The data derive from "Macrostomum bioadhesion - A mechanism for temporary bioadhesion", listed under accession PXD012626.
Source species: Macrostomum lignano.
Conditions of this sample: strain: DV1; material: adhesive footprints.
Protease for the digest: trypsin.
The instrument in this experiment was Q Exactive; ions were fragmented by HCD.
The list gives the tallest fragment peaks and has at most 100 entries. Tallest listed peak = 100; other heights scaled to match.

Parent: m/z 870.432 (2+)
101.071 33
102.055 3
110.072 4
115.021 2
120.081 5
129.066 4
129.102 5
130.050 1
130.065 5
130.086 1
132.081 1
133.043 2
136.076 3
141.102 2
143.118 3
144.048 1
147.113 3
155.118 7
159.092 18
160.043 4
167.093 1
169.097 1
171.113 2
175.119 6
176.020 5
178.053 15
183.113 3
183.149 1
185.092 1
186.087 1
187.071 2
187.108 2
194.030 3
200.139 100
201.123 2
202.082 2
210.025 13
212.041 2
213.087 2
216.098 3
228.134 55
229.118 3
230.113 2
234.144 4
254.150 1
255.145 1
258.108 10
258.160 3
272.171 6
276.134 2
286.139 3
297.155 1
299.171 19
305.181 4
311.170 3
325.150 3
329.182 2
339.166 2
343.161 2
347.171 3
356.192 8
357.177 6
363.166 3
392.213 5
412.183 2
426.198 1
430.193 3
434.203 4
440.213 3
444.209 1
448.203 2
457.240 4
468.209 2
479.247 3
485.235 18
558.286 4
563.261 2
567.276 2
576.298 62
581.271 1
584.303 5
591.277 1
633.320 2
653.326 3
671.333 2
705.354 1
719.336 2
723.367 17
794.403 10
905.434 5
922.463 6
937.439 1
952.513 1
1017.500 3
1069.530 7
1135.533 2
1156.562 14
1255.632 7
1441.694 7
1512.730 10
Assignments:
mz,ion
101.071,a1
102.055,imm. E
120.081,imm. F
129.066,b1
129.102,y1-H2O
130.086,y1-NH3
143.118,int. VA-CO
147.113,y1
169.097,int. VS-H2O
171.113,int. VA
185.092,int. PS
187.071,int. GE
187.108,int. VS
200.139,a2
201.123,int. EV-CO
228.134,b2
229.118,int. EV
234.144,y2
258.108,int. AGE
276.134,int. FQ
286.139,int. GEV
299.171,b3
305.181,y3
343.161,int. PSSA
347.171,int. FQA
356.192,b4
357.177,int. VAGE
363.166,int. SFQ
392.213,y4
430.193,int. PSSAS
434.203,int. SFQA
457.240,a5
479.247,y5
485.235,b5
558.286,y6-H2O
576.298,y6
584.303,b6
653.326,b7-H2O
671.333,b7
705.354,y7-H2O
723.367,y7
794.403,y8
905.434,y9-NH3
922.463,y9
1017.500,b10
1069.530,y10
1156.562,y11
1255.632,y12
1441.694,y14
1512.730,y15
Top candidate: [Carbamidomethyl]-AVAGEVSFQAFPSSASK
P(correct): 85%
PTMs: carbamidomethylation on the N-terminus
Intensity explained: 76%
Backbone bonds with an ion: 16 of 16
Organism: Macrostomum lignano